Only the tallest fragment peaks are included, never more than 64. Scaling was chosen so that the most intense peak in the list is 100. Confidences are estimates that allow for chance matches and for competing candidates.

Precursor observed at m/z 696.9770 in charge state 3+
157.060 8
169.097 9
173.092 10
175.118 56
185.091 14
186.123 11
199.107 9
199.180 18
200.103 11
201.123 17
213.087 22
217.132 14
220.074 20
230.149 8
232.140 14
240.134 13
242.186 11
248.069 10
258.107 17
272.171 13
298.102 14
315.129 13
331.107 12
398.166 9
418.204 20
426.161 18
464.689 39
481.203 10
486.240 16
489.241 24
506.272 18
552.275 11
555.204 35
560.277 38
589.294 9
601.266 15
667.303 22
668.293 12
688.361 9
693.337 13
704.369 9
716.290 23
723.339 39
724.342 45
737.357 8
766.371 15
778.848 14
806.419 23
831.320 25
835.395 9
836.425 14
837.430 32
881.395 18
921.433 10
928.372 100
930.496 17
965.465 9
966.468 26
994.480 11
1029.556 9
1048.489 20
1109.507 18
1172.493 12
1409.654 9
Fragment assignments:
175.118	y1 +R
552.275	y4 +ETF
667.303	y5 +D
766.371	y6 +V
881.395	y7 +D
994.480	y8 +L
1109.507	y9 +D
1409.654	y12 +N[Deamidated]GK
778.848	y13++ +M[Oxidation]
835.395	y14++ +L
921.433	y16++ +TA
248.069	b2 +C[Carbamidomethyl]S
331.107	b3-H2O
220.074	a2
Candidate sequences:
1. C[Carbamidomethyl]STALM[Oxidation]N[Deamidated]GKDLDVDETFR | 0.95
Mass error: -2.3 ppm
Matched intensity: 20%
Bonds covered: 11 of 17
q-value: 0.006
Protein: Sodium/potassium-transporting ATPase subunit alpha (A4LAB2)
Order taken from the database: C1-S2, T3-A4, N7-K9, E15-F17

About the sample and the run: Species in the dataset: Homo sapiens and Doryteuthis pealeii. Proteins were subjected to digestion with trypsin. How were the spectra acquired? On Orbitrap Exploris 480, using HCD.